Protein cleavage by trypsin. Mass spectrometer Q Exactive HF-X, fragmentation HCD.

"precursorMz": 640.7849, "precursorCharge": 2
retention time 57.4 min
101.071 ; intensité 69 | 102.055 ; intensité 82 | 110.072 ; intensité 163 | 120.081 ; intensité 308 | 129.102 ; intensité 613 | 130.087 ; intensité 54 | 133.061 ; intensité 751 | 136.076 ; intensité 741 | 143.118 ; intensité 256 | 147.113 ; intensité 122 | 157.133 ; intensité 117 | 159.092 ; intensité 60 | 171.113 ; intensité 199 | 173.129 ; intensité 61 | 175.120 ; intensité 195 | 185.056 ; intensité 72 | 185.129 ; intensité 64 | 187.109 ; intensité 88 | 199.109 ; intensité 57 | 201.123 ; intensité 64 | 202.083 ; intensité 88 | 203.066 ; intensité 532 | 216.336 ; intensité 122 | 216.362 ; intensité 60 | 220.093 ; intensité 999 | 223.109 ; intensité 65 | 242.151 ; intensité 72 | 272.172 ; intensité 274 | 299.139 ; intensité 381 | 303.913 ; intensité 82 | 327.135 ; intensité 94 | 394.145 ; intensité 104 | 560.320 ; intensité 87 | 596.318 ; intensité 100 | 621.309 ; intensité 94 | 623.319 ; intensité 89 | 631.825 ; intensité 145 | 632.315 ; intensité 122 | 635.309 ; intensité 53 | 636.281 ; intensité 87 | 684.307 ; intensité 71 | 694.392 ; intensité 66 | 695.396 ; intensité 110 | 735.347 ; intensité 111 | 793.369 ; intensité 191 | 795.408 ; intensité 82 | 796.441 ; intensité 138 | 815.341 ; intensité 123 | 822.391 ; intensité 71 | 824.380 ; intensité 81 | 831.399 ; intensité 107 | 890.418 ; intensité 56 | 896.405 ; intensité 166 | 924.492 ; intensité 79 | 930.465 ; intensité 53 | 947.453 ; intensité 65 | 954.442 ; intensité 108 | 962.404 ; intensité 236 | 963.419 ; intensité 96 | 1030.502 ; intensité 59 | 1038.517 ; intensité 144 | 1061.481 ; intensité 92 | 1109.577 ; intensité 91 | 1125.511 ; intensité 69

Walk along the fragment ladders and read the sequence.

For the precursor at m/z 640.7849 in charge state 2+, the neutral mass is 1279.555 Da.

Starting from water plus a proton (19.018), the y series reads from the C-terminus:
y1 133.061: +114.043 = N
y2 220.093: +87.032 = S
y ion 954.442: +734.349 = residues not identified by this step
Whole peptide (MH+) minus the last y ion: 326.12 = maybe Y + Y

b ions in order from the N-terminus, measured from a proton (1.007):
b2 327.135: +326.128 = maybe Y + Y
b ion 684.307: +357.172 = residues not identified by this step
b ion 815.341: +131.034 = M
b ion 962.404: +147.063 = F
b ion 1061.481: +99.077 = V
From the final b ion to the whole peptide (MH+ minus water): 201.07 = tentatively N + S, order unknown

Sequence with mass gaps: (326.128 Da)(357.172 Da)MFVSN.

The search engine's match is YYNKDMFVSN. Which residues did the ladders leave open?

The gap of 326.128 is YY, calculated 326.127.
The gap of 357.172 is NKD, calculated 357.165.
The whole peptide comes to 1279.554 Da, against 1279.555 measured.

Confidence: very strong, 99%
Ions assigned: {"120.081": "imm. F", "133.061": "y1+", "136.076": "imm. Y", "187.109": "internal-VS", "202.083": "y2-H2O+", "203.066": "y2-NH3+", "220.093": "y2+", "299.139": "a2+", "327.135": "b2+", "394.145": "internal-DMF", "684.307": "b5+", "815.341": "b6+", "822.391": "y7-H2O+", "954.442": "y8+", "962.404": "b7+", "1061.481": "b8+"}